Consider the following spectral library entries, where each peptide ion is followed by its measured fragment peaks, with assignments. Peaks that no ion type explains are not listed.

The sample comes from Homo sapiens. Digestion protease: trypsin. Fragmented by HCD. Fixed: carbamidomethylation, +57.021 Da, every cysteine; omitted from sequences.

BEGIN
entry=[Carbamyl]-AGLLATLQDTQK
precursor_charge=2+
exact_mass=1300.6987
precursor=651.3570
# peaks
1. 143.118|7 (GL-CO internal)
2. 147.113|11 (y1)
3. 171.113|4 (GL internal)
4. 172.072|25 (b2)
5. 242.150|11 (LQ internal)
6. 257.161|54 (a3)
7. 285.156|100 (b3)
8. 376.220|15 (y3)
9. 398.239|36 (b4)
10. 469.277|10 (b5)
11. 491.248|18 (y4)
12. 500.282|9 (y9-H2O²⁺)
13. 552.314|4 (b6-H2O)
14. 601.299|7 (y5-H2O)
15. 602.278|4 (y5-NH3)
16. 619.305|19 (y5)
17. 732.390|32 (y6)
18. 833.438|71 (y7)
19. 904.475|79 (y8)
20. 999.547|10 (y9-H2O)
21. 1017.558|51 (y9)
END
Conf.: secure, 99%

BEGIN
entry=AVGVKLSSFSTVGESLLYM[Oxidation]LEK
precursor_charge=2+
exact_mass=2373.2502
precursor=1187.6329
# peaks
1. 129.102|100 (y1-H2O)
2. 143.118|24 (a2)
3. 171.113|36 (b2)
4. 228.135|64 (b3)
5. 228.170|8 (VK internal)
6. 258.145|11 (y2-H2O)
7. 276.155|11 (y2)
8. 299.209|72 (a4)
9. 327.203|83 (b4)
10. 389.240|34 (y3)
11. 455.299|24 (b5)
12. 472.279|31 (y4-CH4SO)
13. 536.271|40 (y4)
14. 540.385|11 (a6)
15. 550.371|44 (b6-H2O)
16. 568.383|83 (b6)
17. 635.340|35 (y5-CH4SO)
18. 655.410|28 (b7)
19. 699.340|52 (y5)
20. 742.449|9 (b8)
21. 748.421|25 (y6-CH4SO)
22. 812.421|24 (y6)
23. 889.512|31 (b9)
24. 948.545|10 (y8-CH4SO)
25. 976.547|9 (b10)
26. 1012.541|32 (y8)
27. 1024.536|23 (y18²⁺)
28. 1074.059|9 (y19²⁺)
29. 1077.594|9 (b11)
30. 1102.588|11 (y20²⁺)
31. 1155.627|93 (precursor-CH4SO²⁺)
32. 1176.674|42 (b12)
33. 1178.641|12 (precursor-H2O²⁺)
34. 1198.608|75 (y10)
35. 1297.670|21 (y11)
36. 1362.709|9 (b14)
37. 1398.724|26 (y12)
38. 1485.753|31 (y13)
39. 1632.812|21 (y14)
40. 1719.856|22 (y15)
41. 1720.847|28 (y15 isotope)
42. 1742.893|26 (y16-CH4SO)
43. 1806.896|48 (y16)
44. 1839.008|9 (b18)
45. 1919.961|25 (y17)
END
Conf.: secure, 99%

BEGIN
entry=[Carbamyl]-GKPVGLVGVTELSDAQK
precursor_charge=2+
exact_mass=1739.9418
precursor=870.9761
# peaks
1. 147.113|14 (y1)
2. 169.133|18 (PV-CO internal)
3. 197.128|15 (PV internal)
4. 212.103|15 (b2-NH3)
5. 229.130|17 (b2)
6. 254.150|18 (PVG internal)
7. 258.145|5 (y2-NH3)
8. 270.182|9 (VGL internal)
9. 326.181|10 (b3)
10. 346.208|21 (y3)
11. 367.233|28 (PVGL internal)
12. 425.249|18 (b4)
13. 466.303|19 (PVGLV internal)
14. 482.269|11 (b5)
15. 523.326|10 (PVGLVG internal)
16. 548.269|18 (y5)
17. 595.360|5 (b6)
18. 661.356|13 (y6)
19. 694.430|15 (b7)
20. 756.915|44 (y15²⁺)
21. 790.381|17 (y7)
22. 820.972|14 (y16²⁺)
23. 862.475|22 (precursor-NH3²⁺)
24. 891.438|37 (y8)
25. 990.498|17 (y9)
26. 1047.529|100 (y10)
27. 1146.603|66 (y11)
28. 1259.679|17 (y12)
29. 1316.702|62 (y13)
30. 1415.753|19 (y14)
31. 1512.824|68 (y15)
END
Conf.: secure, 98%

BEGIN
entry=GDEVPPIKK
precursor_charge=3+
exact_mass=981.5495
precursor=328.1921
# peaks
1. 129.103|34 (y1-H2O)
2. 130.087|7 (y1-NH3)
3. 145.061|23 (a2)
4. 147.113|8 (y1)
5. 155.046|2 (b2-H2O)
6. 173.056|32 (b2)
7. 243.177|7 (y4²⁺)
8. 257.198|7 (y2-H2O)
9. 275.209|22 (y2)
10. 291.703|93 (y5²⁺)
11. 302.100|8 (b3)
12. 308.198|8 (PPI internal)
13. 339.239|11 (PIK internal)
14. 341.237|8 (y6²⁺)
15. 388.294|7 (y3)
16. 396.755|11 (y7-H2O²⁺)
17. 436.295|19 (PPIK internal)
18. 467.336|7 (y4-H2O)
19. 485.346|73 (y4)
20. 582.400|100 (y5)
END
Conf.: secure, 99%